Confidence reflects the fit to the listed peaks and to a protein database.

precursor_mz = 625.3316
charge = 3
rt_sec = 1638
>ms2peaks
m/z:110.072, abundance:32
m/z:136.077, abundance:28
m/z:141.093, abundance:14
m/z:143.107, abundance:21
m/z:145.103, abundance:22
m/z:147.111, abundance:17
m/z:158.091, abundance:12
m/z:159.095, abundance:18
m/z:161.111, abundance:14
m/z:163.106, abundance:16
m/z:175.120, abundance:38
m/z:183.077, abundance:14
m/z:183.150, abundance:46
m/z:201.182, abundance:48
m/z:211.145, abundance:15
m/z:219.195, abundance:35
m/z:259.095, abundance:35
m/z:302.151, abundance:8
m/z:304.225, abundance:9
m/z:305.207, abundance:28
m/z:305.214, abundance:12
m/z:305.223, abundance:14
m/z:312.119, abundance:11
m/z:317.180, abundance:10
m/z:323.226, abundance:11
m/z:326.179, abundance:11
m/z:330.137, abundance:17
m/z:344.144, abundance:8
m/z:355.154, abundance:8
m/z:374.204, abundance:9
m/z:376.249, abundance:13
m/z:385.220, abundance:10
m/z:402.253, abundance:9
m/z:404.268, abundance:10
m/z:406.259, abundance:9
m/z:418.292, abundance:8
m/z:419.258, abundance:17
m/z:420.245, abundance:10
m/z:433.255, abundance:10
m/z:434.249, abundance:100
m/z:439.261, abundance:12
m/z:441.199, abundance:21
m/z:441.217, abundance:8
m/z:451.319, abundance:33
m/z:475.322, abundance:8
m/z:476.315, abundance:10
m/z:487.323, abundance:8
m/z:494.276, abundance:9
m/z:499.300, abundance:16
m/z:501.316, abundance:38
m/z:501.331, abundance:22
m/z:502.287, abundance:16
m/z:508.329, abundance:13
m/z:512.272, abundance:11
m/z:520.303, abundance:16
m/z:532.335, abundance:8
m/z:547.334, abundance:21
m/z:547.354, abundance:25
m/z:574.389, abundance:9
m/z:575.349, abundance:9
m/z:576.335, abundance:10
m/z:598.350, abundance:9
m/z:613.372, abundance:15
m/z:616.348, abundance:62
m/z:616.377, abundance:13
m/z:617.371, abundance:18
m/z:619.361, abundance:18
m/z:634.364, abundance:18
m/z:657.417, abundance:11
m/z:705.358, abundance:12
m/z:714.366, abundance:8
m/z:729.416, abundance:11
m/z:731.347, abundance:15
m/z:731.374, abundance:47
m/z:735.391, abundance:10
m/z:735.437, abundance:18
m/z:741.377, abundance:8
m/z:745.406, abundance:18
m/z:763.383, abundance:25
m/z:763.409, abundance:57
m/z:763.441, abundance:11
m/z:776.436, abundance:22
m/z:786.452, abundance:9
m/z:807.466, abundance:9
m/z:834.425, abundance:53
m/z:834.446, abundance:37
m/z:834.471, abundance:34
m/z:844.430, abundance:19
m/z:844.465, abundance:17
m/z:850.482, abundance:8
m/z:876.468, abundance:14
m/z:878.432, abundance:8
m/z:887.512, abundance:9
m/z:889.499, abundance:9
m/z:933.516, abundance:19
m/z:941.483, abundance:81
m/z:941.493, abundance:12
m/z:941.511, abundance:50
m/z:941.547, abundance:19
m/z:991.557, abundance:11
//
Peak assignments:
- y1 +R, 175.120
- y4 +AGV, 402.253
- y5 +V, 501.316
- y6 +D, 616.348
- y7 +D, 731.374
- y8 +I, 844.465
- y9 +P, 941.511
- b1 +[iTRAQ8plex]-E, 434.249
- b2 +I, 547.334
- b3 +S, 634.364
- b4 +E, 763.409
- b5 +A, 834.446
- b6 +V, 933.516
- y1-NH3, 158.091
- y4-NH3, 385.220
- y10-NH3++, 512.272
- b4-H2O, 745.406
- a1, 406.259
- int. IDD, 344.144
- int. PIDD, 441.199
- intact tag, 305.214
Call: [iTRAQ8plex]-EISEAVPIDDVAGVR
Posterior probability: 99%
Monoisotopic mass: 1873.0100 Da
Precursor mass error: -19.7 ppm
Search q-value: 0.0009
Precursor neutral mass: 1872.973 Da
Order taken from the database: A12-V14

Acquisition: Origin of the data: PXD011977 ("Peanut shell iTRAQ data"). Sampled organism(s): Arachis hypogaea. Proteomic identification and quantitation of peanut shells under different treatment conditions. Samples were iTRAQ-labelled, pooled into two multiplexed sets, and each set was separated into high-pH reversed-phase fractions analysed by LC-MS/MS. Recorded for this sample: run type: fraction series; material: shell; extract: high-pH reversed-phase peptide fraction; itraq channels: mixed treatment conditions. Proteins were cut into peptides with trypsin. Instrument: TripleTOF 5600.